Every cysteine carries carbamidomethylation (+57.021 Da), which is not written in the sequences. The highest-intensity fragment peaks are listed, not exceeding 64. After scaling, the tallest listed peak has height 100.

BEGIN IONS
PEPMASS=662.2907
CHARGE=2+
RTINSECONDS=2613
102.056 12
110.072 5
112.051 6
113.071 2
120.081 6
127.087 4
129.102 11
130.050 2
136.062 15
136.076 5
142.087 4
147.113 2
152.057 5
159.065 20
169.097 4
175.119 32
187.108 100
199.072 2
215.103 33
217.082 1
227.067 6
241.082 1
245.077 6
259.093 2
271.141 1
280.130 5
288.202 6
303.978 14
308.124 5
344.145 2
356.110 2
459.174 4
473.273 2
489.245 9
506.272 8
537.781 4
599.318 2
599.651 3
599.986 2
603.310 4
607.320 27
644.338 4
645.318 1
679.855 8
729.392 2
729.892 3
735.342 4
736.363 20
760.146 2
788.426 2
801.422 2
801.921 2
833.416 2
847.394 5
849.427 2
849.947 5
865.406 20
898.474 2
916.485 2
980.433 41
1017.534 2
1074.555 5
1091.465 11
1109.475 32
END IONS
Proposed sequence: DVEDEETW(+31.99)IR
Estimated probability: 0.90
Elemental formula: C55H82N14O24
Theoretical neutral mass: 1322.5626 Da
Backbone bonds with an ion: 8 of 9
Protein match: Spectrin alpha chain, non-erythrocytic 1 (Sptan1, P16546)
Protein positions: 792-801
Protein's organism: Mus musculus
Measured neutral mass: 1322.567 Da
Order not fixed by the main ion series: D1-V2
Peak identities: imm(E) (102.056), y1 (175.119), a2 (187.108), b2 (215.103), internal-ED-CO (217.082), internal-ED-H2O (227.067), internal-EE-H2O (241.082), internal-ED (245.077), internal-EE (259.093), y2 (288.202), b3 (344.145), b4 (459.174), y3-NH3 (489.245), y3 (506.272), y4 (607.320), y5 (736.363), y6-H2O (847.394), y6 (865.406), y7 (980.433), y8-H2O (1091.465), y8 (1109.475)

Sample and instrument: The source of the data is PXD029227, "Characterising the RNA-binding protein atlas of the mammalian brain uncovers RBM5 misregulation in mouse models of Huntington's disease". Species sampled: Mus musculus. The sample: material: brain hemisphere dissociated cells; genotype: wild type (R6/2 littermate); treatment: UV cross-linked (254 nm); extract: oligo(dT) pull-down of RNA-bound peptides; method: Q Exactive HF, C18 nanoLC, DDA. Digestion: trypsin. Fragmented by HCD.